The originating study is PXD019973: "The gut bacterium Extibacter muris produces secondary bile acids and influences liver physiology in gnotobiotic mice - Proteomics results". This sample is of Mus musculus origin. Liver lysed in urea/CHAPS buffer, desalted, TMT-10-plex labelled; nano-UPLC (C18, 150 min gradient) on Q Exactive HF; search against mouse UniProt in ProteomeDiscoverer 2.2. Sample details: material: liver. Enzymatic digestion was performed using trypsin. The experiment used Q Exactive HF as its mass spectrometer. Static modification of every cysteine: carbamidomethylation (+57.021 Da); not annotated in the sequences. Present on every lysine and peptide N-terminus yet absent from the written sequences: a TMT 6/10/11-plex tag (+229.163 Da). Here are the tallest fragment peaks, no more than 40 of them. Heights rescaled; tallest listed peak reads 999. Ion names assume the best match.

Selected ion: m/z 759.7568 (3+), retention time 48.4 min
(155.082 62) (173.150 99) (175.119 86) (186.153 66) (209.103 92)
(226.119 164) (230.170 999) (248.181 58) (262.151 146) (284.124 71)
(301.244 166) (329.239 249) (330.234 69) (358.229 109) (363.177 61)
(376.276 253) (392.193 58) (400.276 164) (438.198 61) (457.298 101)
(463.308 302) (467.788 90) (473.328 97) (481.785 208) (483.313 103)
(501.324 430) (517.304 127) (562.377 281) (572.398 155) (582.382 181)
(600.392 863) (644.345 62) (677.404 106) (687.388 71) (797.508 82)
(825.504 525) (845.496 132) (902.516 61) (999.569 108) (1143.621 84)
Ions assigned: y1 at 376.276, y2 at 463.308, y3 at 562.377, y4 at 677.404, y6 at 845.496, y7 at 902.516, y8 at 999.569, y10 at 1143.621, b1 at 329.239, b2 at 400.276, b3 at 501.324, b4 at 600.392, b6 at 825.504, b7²⁺ at 481.785, b8²⁺ at 517.304, b3-H2O at 483.313, b4-H2O at 582.382, a1 at 301.244, a3 at 473.328, a4 at 572.398, a6 at 797.508, internal GP at 155.082, internal HA at 209.103, internal PQ at 226.119, internal PAD at 284.124, internal PQH at 363.177, internal PGPAD at 438.198, whole tag at 230.170
Ranked matches:
1. VATVPQHATSGPGPADVSK 0.99
PTMs: only the fixed ones; Formula: C94[13C]8H167N25[15N]2O31; Monoisotopic mass: 2276.2530 Da; Intensity explained: 86%; Backbone bonds with an ion: 15 of 18; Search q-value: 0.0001; Species: Mus musculus